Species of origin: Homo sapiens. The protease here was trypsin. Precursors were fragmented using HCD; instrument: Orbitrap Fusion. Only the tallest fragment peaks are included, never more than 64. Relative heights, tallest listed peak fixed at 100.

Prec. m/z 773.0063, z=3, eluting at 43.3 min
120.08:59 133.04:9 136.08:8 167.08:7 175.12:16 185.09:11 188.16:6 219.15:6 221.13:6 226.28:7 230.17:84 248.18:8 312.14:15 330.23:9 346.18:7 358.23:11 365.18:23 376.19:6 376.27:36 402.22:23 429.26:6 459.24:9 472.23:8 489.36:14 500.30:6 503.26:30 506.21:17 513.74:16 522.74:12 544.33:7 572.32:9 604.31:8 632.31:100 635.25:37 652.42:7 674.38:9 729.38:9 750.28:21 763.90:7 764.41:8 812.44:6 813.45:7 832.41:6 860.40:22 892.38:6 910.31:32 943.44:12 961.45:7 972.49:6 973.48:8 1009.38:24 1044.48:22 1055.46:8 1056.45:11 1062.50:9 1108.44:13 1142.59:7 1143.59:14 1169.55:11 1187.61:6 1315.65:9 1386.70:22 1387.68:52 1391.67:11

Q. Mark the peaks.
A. 175.12 [y1 +R], 346.18 [y3 +GN], 506.21 [y4 +C(cam)], 635.25 [y5 +E], 750.28 [y6 +N(deam)], 910.31 [y7 +C(cam)], 1009.38 [y8 +V], 1108.44 [y9 +V], 503.26 [b3 +(tmt)-SAD], 632.31 [b4 +E], 860.40 [b6 +PM], 961.45 [b7 +T], 1062.50 [b8 +T], 943.44 [b7-H2O], 1044.48 [b8-H2O], 604.31 [a4], 832.41 [a6], 120.08 [imm(F)], 133.04 [imm(C(cam))], 230.17 [tag ion]

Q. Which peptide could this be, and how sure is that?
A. (tmt)-SADEPMTTFVVC(cam)N(deam)EC(cam)GNR - 99%

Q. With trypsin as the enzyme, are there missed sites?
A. Missed sites: 0.